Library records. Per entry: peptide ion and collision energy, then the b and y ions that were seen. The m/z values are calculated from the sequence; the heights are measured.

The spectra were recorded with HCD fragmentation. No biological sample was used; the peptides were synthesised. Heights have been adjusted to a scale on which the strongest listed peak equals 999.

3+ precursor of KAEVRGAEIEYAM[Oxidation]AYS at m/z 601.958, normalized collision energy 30
106.05 173 y1+
200.14 24 b2+
269.11 189 y2+
329.18 29 b3+
340.15 25 y3+
477.77 37 b9++
542.29 289 b10++
623.82 388 b11++
659.34 999 b12++
732.86 601 b13++
768.38 456 b14++
841.45 40 b8+
1083.58 42 b10+

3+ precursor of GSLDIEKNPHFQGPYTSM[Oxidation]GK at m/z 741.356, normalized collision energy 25
145.06 142 b2+
147.11 92 y1+
204.13 199 y2+
258.14 163 b3+
351.17 127 y3+
373.17 854 b4+
400.19 42 y7++
438.20 160 y4+
486.26 351 b5+
492.73 39 y9++
539.25 74 y5+
546.28 662 b10++
566.26 137 y10++
615.30 190 b6+
619.81 480 b11++
634.79 314 y11++
683.32 611 y12++
683.84 999 b12++
702.31 54 y6+
712.35 338 b13++
740.34 471 y13++
743.39 97 b7+
799.37 247 y7+
804.39 655 y14++
842.41 77 b15++
856.39 612 y8+
868.91 888 y15++
892.93 45 b16++
925.45 471 y16++
936.45 57 b17++
954.49 80 b9+
982.96 511 y17++
984.45 305 y9+
1038.48 77 b19++
1039.50 143 y18++
1091.55 142 b10+
1131.51 273 y10+
1365.63 53 y12+

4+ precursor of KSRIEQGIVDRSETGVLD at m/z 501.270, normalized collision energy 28
134.04 478 y1+
216.13 6 b2+
247.13 250 y2+
456.77 53 b8++
500.27 10 b13+++
506.30 11 b9++
533.95 31 b14+++
552.96 469 b15+++
585.98 238 b16+++
602.31 10 y11++
614.36 14 b5+
623.68 29 b17+++
749.90 16 b13++
800.43 14 b14++
828.94 999 b15++
878.47 587 b16++

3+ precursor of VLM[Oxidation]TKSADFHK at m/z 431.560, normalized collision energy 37
147.11 381 y1+
213.16 196 b2+
284.17 610 y2+
295.17 54 b5++
352.67 36 y6++
360.20 33 b3+
416.72 111 y7++
431.24 571 y3+
467.24 63 y8++
540.76 188 y9++
546.27 156 y4+
597.30 64 y10++
617.30 240 y5+
704.34 999 y6+
832.43 282 y7+
933.48 308 y8+

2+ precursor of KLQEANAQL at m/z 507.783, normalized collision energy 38
132.10 776 y1+
242.19 225 b2+
250.15 53 b4++
260.16 111 y2+
285.67 75 b5++
331.20 14 y3+
342.69 77 b6++
370.24 490 b3+
378.21 208 b7++
442.24 83 b8++
499.29 566 b4+
570.32 652 b5+
684.37 999 b6+
755.40 416 b7+
883.46 57 b8+

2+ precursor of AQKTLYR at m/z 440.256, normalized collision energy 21
200.10 842 b2+
340.71 34 y5++
404.74 93 y6++
680.41 999 y5+

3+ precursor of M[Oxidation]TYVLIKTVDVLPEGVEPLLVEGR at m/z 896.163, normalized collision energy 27
175.12 32 y1+
232.14 57 y2+
249.09 131 b2+
361.18 86 y3+
392.24 57 y7++
412.15 61 b3+
460.25 88 y4+
511.22 112 b4+
573.34 60 y5+
590.82 114 b10++
624.31 107 b5+
640.35 87 b11++
647.85 999 y12++
686.42 20 y6+
696.89 30 b12++
704.40 72 y13++
737.39 172 b6+
745.42 12 b13++
783.47 641 y7+
838.45 17 b15++
865.49 21 b7+
887.99 58 b16++
912.51 353 y8+
966.53 20 b8+
975.55 14 y18++
1011.58 87 y9+
1032.09 11 y19++
1065.60 32 b9+
1068.60 292 y10+
1088.63 28 y20++
1163.65 37 b21++
1180.63 101 b10+
1197.65 109 y11+
1219.70 17 y22++
1279.70 142 b11+
1294.70 926 y12+
1392.78 207 b12+
1407.78 20 y13+

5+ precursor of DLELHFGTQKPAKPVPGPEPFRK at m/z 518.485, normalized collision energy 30
147.11 70 y1+
229.12 263 b2+
274.17 276 y4++
309.84 37 y8+++
358.16 57 b3+
375.21 20 y10+++
387.22 202 y6++
415.73 73 y7++
450.28 61 y3+
464.26 999 y8++
471.24 35 b4+
473.94 87 y13+++
513.79 30 y9++
547.34 811 y4+
562.32 107 y10++
606.00 122 b17+++
608.30 32 b5+
612.02 75 y17+++
661.04 145 y18+++
676.38 90 y5+
706.73 59 y19+++
710.41 306 y13++
733.39 36 b13++
773.43 82 y6+
774.46 76 y14++
830.45 150 y7+
831.45 77 b15++
927.50 98 y8+
1123.63 37 y10+

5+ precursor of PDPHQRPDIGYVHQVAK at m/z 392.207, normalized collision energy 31
147.11 388 y1+
213.09 999 b2+
218.15 255 y2+
224.10 68 b4++
291.67 165 y5++
315.15 311 b8+++
317.22 112 y3+
341.21 69 y6++
366.18 180 b6++
445.28 173 y4+
451.25 272 y8++
472.22 128 b8++
504.28 142 y13+++
549.96 179 y14+++
557.28 175 b10++
582.34 201 y5+
638.81 187 b11++
731.36 66 b6+
755.91 59 y13++
901.49 152 y8+

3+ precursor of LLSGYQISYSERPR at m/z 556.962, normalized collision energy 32
175.12 9 y1+
214.64 2 y3++
227.18 75 b2+
272.17 29 y2+
314.21 7 b3+
322.68 1 y5++
371.23 1 b4+
404.21 4 y6++
428.27 26 y3+
447.73 23 y7++
504.27 36 y8++
557.32 10 y4+
568.30 67 y9++
644.35 9 y5+
649.83 42 y10++
678.34 123 y11++
699.36 1 b12++
721.85 999 y12++
778.40 144 y13++
807.41 9 y6+
894.44 26 y7+
1007.53 11 y8+
1135.59 3 y9+

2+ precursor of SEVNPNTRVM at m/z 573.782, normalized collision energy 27
150.06 36 y1+
217.08 553 b2+
249.13 14 y2+
316.15 165 b3+
359.19 211 y6++
405.23 32 y3+
416.21 64 y7++
430.19 90 b4+
449.72 28 b8++
465.74 29 y8++
499.26 19 b9++
506.28 35 y4+
527.25 9 b5+
620.32 51 y5+
717.37 999 y6+
831.41 468 y7+
898.44 26 b8+
930.48 186 y8+
997.51 14 b9+

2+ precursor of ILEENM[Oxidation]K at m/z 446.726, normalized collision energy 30
147.11 261 y1+
227.18 288 b2+
294.15 133 y2+
390.18 63 y6++
408.19 195 y3+
537.23 247 y4+
666.28 999 y5+
779.36 653 y6+